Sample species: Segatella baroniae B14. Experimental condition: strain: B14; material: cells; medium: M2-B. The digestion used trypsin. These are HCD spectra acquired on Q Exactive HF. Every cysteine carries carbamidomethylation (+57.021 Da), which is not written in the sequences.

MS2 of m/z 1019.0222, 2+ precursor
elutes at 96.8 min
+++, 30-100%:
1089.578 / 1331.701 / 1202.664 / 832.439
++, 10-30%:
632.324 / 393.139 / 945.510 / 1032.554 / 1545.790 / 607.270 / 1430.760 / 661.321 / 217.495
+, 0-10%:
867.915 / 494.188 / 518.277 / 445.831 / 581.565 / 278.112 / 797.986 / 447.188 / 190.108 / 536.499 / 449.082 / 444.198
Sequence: LTYNDVEIGSITVNEELK
Est. probability: 0.99
Mods: none
Monoisotopic mass: 2036.0314 Da
Cleavages seen: 10 of 17
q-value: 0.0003
From protein: Putative lipoprotein (PBR_1964, D8DWD4)
Location: 416-433
Residues whose order the peaks leave open: L1-N4, T12-V13, E15-K18
Fragment assignments: 1089.58 (y10), 1331.70 (y12), 1202.66 (y11), 832.44 (y7), 632.32 (y5), 393.14 (internal-YND), 945.51 (y8), 1032.55 (y9), 1545.79 (y14), 607.27 (b5), 1430.76 (y13), 494.19 (internal-TYND), 518.28 (y4), 278.11 (internal-YN)